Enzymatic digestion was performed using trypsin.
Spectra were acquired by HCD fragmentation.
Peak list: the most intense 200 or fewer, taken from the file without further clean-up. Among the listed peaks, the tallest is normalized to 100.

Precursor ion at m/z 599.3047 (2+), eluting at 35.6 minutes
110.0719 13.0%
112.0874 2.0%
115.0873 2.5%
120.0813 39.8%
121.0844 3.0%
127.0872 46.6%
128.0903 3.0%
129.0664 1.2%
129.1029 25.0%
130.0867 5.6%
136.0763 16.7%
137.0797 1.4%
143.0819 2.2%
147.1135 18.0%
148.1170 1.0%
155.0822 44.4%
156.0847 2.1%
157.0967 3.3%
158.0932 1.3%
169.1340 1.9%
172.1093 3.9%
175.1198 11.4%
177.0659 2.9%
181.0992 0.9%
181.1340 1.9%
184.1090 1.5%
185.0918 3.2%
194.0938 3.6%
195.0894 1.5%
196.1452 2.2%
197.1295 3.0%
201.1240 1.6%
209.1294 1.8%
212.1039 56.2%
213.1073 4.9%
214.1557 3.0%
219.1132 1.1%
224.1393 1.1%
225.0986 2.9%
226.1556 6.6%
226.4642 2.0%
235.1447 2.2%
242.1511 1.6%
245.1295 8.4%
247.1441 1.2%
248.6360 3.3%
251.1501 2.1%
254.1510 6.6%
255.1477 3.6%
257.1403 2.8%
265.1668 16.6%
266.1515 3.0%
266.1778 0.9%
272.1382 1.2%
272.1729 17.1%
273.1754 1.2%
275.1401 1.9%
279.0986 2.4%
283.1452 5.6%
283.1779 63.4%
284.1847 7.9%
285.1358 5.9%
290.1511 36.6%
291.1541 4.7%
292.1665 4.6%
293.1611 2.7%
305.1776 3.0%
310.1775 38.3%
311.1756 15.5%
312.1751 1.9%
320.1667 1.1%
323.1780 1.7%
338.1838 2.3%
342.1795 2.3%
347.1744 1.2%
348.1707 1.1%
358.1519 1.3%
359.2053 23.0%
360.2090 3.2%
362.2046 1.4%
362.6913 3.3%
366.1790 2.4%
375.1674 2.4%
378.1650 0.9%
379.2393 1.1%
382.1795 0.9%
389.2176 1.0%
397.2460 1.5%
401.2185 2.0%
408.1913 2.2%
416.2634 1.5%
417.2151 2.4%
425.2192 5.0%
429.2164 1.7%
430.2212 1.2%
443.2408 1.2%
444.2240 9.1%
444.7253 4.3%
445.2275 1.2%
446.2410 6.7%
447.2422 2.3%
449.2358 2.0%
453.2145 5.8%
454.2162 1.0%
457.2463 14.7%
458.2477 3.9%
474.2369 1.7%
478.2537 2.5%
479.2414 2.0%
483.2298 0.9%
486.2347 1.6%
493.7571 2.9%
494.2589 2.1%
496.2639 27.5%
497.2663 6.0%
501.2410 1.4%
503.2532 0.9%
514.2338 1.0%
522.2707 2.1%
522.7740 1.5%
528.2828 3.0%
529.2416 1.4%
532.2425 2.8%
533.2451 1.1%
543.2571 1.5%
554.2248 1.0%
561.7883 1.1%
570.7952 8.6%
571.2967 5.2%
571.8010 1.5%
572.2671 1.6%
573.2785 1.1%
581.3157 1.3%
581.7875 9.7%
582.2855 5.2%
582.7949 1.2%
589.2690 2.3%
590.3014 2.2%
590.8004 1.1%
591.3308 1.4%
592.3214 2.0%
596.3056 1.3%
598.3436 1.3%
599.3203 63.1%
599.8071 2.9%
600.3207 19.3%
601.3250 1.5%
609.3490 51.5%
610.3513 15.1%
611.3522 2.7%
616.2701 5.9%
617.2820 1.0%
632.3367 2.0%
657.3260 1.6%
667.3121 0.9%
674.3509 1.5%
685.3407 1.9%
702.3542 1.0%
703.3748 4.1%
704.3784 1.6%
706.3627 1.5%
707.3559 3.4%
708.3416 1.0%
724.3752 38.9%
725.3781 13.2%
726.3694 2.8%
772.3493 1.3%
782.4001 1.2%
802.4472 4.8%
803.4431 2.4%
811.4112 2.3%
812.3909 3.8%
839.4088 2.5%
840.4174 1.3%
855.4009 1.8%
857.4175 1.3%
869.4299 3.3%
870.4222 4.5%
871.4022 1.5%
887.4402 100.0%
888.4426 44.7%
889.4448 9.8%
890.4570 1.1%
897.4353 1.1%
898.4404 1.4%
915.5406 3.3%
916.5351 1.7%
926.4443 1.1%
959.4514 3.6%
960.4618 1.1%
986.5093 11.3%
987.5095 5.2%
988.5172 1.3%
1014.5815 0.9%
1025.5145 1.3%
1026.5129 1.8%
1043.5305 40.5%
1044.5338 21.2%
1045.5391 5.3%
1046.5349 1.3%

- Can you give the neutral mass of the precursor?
  That works out to 1196.595 Da: (m/z − 1.00728) × 2.

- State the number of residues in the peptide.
  11 residues.

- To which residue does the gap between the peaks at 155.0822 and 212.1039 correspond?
  The residue matching the gap of 57.0217 is glycine (G), residue mass 57.0215.

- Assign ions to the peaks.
  175.1198  y(1)
272.1729  y(2)
359.2053  y(3)
496.2639  y(4)
609.3490  y(5)
305.1776  y(5)^2
724.3752  y(6)
362.6913  y(6)^2
887.4402  y(7)
444.2240  y(7)^2
986.5093  y(8)
493.7571  y(8)^2
1043.5305  y(9)
522.2707  y(9)^2
570.7952  y(10)^2
155.0822  b(2)
212.1039  b(3)
311.1756  b(4)
474.2369  b(5)
589.2690  b(6)
702.3542  b(7)
839.4088  b(8)
926.4443  b(9)
158.0932  y(1)-NH3
255.1477  y(2)-NH3
342.1795  y(3)-NH3
478.2537  y(4)-H2O
479.2414  y(4)-NH3
592.3214  y(5)-NH3
706.3627  y(6)-H2O
707.3559  y(6)-NH3
869.4299  y(7)-H2O
870.4222  y(7)-NH3
1025.5145  y(9)-H2O
1026.5129  y(9)-NH3
561.7883  y(10)-H2O^2
194.0938  b(3)-H2O
293.1611  b(4)-H2O
127.0872  a(2)
184.1090  a(3)
283.1779  a(4)
446.2410  a(5)
674.3509  a(7)
811.4112  a(8)
898.4404  a(9)
590.3014  p-H2O^2
129.1029  int(GV-CO)
157.0967  int(GV)
185.0918  int(SP)
225.0986  int(HS)
251.1501  int(IH)
254.1510  int(PGV)
279.0986  int(YD)
338.1838  int(IHS)
366.1790  int(DIH)
378.1650  int(VYD)
417.2151  int(PGVY)
453.2145  int(DIHS)
529.2416  int(YDIH)
532.2425  int(PGVYD)
110.0719  H immonium
112.0874  R-NH3 immonium
136.0763  Y immonium
128.0903  a(2) 13C
137.0797  Y immonium 13C
156.0847  b(2) 13C
213.1073  b(3) 13C
273.1754  y(2) 13C
360.2090  y(3) 13C
444.7253  y(7)^2 13C
445.2275  y(7)^2 13C2
447.2422  a(5) 13C
454.2162  int(DIHS) 13C
494.2589  y(8)^2 13C
497.2663  y(4) 13C
522.7740  y(9)^2 13C
533.2451  int(PGVYD) 13C
571.2967  y(10)^2 13C
571.8010  y(10)^2 13C2
590.8004  p-H2O^2 13C
610.3513  y(5) 13C
611.3522  y(5) 13C2
725.3781  y(6) 13C
840.4174  b(8) 13C
888.4426  y(7) 13C
889.4448  y(7) 13C2
987.5095  y(8) 13C
988.5172  y(8) 13C2
1044.5338  y(9) 13C
1045.5391  y(9) 13C2
1046.5349  y(9) 13C3

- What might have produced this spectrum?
  GPGVYDIHSPR (confident, 99%)

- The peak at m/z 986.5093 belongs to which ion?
  That's y(8) at m/z 986.5093, in other words the last 8 residues (VYDIHSPR), charge 1+.